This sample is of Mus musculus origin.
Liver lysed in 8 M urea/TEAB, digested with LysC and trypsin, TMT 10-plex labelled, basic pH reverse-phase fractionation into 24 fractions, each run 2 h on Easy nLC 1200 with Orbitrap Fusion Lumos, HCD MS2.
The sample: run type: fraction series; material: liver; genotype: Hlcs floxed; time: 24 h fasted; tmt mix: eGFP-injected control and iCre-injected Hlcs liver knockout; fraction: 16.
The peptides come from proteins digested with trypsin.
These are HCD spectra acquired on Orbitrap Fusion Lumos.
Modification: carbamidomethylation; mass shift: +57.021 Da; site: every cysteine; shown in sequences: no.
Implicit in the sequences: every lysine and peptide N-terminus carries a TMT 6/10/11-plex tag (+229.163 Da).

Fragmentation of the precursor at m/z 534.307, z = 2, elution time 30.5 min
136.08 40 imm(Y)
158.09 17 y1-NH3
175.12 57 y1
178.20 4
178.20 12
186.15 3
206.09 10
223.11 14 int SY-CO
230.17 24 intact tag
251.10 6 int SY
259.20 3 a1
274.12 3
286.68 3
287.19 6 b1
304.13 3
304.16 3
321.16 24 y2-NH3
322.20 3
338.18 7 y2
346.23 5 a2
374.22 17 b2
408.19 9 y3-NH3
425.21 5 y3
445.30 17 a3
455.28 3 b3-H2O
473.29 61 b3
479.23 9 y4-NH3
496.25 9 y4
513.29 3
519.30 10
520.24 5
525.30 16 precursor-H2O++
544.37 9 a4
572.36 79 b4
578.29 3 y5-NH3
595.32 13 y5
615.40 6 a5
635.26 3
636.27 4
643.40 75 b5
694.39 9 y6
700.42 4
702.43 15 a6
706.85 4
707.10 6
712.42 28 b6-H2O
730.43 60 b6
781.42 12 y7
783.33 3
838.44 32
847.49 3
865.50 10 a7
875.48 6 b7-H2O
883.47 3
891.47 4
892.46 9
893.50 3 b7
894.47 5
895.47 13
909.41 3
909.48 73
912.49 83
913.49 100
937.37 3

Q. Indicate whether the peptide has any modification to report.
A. No, nothing to report.

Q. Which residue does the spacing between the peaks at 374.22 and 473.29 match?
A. Observed 99.07, residue mass 99.07, matched to valine (V).

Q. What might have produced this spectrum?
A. GSVVASYR
Reliability: 99%
Not ruled out: -

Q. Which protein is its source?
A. Deaminated glutathione amidase (Nit1, Q8VDK1), residues 149 to 156.

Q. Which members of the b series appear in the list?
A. b1, b2, b3, b4, b5, b6 and b7.

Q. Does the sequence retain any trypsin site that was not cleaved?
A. No, none.

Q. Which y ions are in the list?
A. y1, y2, y3, y4, y5, y6 and y7.